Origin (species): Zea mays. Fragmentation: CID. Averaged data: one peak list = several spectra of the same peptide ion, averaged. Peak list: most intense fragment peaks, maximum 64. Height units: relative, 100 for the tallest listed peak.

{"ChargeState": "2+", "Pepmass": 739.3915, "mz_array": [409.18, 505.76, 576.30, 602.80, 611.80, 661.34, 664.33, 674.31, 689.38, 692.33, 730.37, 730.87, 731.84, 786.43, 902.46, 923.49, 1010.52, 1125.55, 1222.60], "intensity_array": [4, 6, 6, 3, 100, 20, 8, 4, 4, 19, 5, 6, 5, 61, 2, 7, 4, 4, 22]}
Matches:
1) GVVPDSHPLSATAAR, probability 0.99
PTMs: none
Cleavages seen: 8 of 14
Peak assignments: 505.76 -> y10(2+) | 576.30 -> y6 | 602.80 -> y12-18(2+) | 611.80 -> y12(2+) | 661.34 -> y13(2+) | 664.33 -> a7 | 674.31 -> b7-18 | 689.38 -> y7 | 692.33 -> b7 | 730.37 -> precursor-18(2+) | 730.87 -> precursor-17(2+) | 786.43 -> y8 | 902.46 -> b9 | 923.49 -> y9 | 1010.52 -> y10 | 1125.55 -> y11 | 1222.60 -> y12